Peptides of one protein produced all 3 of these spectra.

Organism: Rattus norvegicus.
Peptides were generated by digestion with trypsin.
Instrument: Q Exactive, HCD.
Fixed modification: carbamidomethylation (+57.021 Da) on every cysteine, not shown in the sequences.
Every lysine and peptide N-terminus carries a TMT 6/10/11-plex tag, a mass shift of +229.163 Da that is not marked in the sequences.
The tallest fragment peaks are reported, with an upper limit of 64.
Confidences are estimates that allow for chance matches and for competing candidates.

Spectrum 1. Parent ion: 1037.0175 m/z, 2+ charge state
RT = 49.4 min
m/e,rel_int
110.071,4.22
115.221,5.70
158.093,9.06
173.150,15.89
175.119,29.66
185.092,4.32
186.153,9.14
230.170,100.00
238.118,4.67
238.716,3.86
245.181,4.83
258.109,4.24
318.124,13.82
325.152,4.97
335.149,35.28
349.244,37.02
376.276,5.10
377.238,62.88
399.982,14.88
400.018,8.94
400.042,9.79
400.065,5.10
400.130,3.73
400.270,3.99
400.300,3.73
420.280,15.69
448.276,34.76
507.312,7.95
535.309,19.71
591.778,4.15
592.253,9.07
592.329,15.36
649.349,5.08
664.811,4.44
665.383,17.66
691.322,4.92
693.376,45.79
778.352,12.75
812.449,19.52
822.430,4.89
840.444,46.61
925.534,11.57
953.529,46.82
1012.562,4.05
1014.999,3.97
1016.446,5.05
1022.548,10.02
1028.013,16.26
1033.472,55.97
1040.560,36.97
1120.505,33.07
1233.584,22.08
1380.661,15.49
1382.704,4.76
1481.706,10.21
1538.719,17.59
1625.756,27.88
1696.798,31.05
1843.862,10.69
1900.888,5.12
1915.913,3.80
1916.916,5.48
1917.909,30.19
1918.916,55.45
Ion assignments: 158.093 (y1-NH3); 175.119 (y1); 185.092 (internal SP); 230.170 (whole tag); 258.109 (internal QE); 318.124 (y2-NH3); 335.149 (y2); 349.244 (a1); 377.238 (b1); 420.280 (a2); 448.276 (b2); 507.312 (a3); 535.309 (b3); 592.253 (y4); 592.329 (b4); 665.383 (a5); 691.322 (y5); 693.376 (b5); 778.352 (y6); 812.449 (a6); 822.430 (b6-H2O); 840.444 (b6); 925.534 (a7); 953.529 (b7); 1012.562 (a8); 1016.446 (y9-NH3); 1022.548 (b8-H2O); 1028.013 (p-H2O++); 1033.472 (y9); 1040.560 (b8); 1120.505 (y10); 1233.584 (y11); 1380.661 (y12); 1382.704 (b12); 1481.706 (y13); 1538.719 (y14); 1625.756 (y15); 1696.798 (y16)
Top hit: FASGTFLSPSASVQECR
Confidence: near certain, 99%

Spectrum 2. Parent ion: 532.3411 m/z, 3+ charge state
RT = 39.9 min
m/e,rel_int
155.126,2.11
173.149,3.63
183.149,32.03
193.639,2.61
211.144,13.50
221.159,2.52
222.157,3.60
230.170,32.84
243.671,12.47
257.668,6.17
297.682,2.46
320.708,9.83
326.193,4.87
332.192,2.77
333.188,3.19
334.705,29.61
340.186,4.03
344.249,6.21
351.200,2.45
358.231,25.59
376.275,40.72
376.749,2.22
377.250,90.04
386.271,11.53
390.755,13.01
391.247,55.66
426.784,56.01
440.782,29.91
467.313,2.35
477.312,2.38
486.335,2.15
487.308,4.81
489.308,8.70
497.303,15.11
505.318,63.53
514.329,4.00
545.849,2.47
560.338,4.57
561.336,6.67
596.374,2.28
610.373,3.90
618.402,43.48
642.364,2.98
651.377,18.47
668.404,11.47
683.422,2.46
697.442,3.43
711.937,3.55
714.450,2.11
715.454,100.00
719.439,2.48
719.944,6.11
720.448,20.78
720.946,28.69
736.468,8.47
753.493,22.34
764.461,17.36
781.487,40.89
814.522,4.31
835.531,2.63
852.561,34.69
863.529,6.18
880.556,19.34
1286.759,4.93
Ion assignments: 183.149 (internal PL-CO); 193.639 (b1++); 211.144 (internal PL); 230.170 (whole tag); 257.668 (b2++); 297.682 (b3-NH3++); 326.193 (b4-NH3++); 334.705 (b4++); 340.186 (internal PLE); 358.231 (y4++); 376.275 (y1); 386.271 (b1); 391.247 (b5++); 440.782 (b6++); 486.335 (a2); 487.308 (y2-H2O); 489.308 (b7++); 497.303 (b2-NH3); 505.318 (y2); 514.329 (b2); 545.849 (b8++); 596.374 (y9-H2O++); 610.373 (b9++); 618.402 (y3); 651.377 (b4-NH3); 668.404 (b4); 697.442 (y4-H2O); 715.454 (y4); 753.493 (a5); 764.461 (b5-NH3); 781.487 (b5); 814.522 (y5); 852.561 (a6); 863.529 (b6-NH3); 880.556 (b6)
Top hit: RQPGLVPLEK
Confidence: near certain, 99%

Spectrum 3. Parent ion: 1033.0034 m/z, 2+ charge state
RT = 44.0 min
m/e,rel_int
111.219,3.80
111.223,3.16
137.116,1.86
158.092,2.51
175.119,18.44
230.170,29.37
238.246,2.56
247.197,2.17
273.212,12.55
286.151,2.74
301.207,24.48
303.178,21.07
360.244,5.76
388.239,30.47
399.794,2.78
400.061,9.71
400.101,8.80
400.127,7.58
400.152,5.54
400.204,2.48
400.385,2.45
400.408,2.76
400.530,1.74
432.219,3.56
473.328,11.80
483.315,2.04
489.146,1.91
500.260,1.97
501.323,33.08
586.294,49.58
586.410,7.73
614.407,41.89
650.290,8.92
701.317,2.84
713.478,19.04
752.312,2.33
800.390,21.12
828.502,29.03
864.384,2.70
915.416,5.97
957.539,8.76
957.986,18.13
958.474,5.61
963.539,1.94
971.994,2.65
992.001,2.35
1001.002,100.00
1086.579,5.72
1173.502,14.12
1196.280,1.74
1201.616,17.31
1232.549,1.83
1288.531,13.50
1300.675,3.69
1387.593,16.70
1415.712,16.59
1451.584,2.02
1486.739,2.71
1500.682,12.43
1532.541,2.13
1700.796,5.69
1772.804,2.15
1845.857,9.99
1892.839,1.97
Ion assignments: 158.092 (y1-NH3); 175.119 (y1); 230.170 (whole tag); 273.212 (a1); 286.151 (y2-NH3); 301.207 (b1); 303.178 (y2); 360.244 (a2); 388.239 (b2); 432.219 (y3); 473.328 (a3); 483.315 (b3-H2O); 489.146 (internal DEED); 501.323 (b3); 586.294 (y5-CH4SO); 586.410 (a4); 614.407 (b4); 650.290 (y5); 701.317 (y6-CH4SO); 713.478 (b5); 800.390 (y7-CH4SO); 828.502 (b6); 864.384 (y7); 915.416 (y8-CH4SO); 957.539 (b7); 1001.002 (p-CH4SO++); 1086.579 (b8); 1173.502 (y10-CH4SO); 1201.616 (b9); 1288.531 (y11-CH4SO); 1300.675 (b10); 1387.593 (y12-CH4SO); 1415.712 (b11); 1451.584 (y12); 1486.739 (b12); 1500.682 (y13-CH4SO); 1700.796 (y15-CH4SO)
Top hit: ASLLVDEEDVDAM(ox)EQR
Confidence: near certain, 99%

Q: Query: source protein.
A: Nuclear pore complex protein Nup98-Nup96 (Nup98, P49793).